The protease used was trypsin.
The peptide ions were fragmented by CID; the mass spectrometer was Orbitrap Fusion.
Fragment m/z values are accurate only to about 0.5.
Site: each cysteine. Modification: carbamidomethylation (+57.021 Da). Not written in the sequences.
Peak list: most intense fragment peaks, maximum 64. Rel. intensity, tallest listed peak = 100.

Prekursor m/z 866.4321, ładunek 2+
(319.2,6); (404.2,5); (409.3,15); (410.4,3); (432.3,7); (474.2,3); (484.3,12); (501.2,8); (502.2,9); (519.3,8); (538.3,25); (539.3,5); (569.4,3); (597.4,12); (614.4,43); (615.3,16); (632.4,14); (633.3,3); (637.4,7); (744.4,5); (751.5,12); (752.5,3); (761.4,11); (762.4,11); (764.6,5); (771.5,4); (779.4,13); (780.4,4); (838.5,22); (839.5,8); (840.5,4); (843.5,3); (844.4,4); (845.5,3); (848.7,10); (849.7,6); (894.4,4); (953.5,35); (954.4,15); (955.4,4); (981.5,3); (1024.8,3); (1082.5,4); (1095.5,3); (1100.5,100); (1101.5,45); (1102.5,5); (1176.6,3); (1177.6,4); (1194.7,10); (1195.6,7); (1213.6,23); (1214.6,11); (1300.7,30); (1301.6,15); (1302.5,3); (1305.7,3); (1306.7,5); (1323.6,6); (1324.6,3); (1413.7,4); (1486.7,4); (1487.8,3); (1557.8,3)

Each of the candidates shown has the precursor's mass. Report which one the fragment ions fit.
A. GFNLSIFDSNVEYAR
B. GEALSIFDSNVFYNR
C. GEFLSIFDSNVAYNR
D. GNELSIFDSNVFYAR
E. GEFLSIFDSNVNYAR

A = GFNLSIFDSNVEYAR. b and y ions matched in the spectrum: 23 for A, 2 for B, 1 for C, 9 for D and 4 for E.

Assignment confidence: firm, 99%
Assigned peaks: {"319.2": "b(3)", "404.2": "a(4)", "409.3": "y(3)", "410.4": "y(3) 13C", "432.3": "b(4)", "501.2": "b(5)-H2O", "502.2": "b(5)-NH3", "519.3": "b(5)", "538.3": "y(4)", "539.3": "y(4) 13C", "614.4": "b(6)-H2O", "632.4": "b(6)", "633.3": "b(6) 13C", "637.4": "y(5)", "751.5": "y(6)", "752.5": "y(6) 13C", "761.4": "b(7)-H2O", "764.6": "y(13)++", "779.4": "b(7)", "780.4": "b(7) 13C", "838.5": "y(7)", "839.5": "y(7) 13C", "894.4": "b(8)", "953.5": "y(8)", "954.4": "y(8) 13C", "981.5": "b(9)", "1082.5": "y(9)-H2O", "1095.5": "b(10)", "1100.5": "y(9)", "1101.5": "y(9) 13C", "1176.6": "b(11)-H2O", "1177.6": "b(11)-NH3", "1194.7": "b(11)", "1213.6": "y(10)", "1214.6": "y(10) 13C", "1300.7": "y(11)", "1301.6": "y(11) 13C", "1305.7": "b(12)-H2O", "1306.7": "b(12)-NH3", "1323.6": "b(12)", "1324.6": "b(12) 13C", "1413.7": "y(12)", "1486.7": "b(13)", "1487.8": "b(13) 13C", "1557.8": "b(14)"}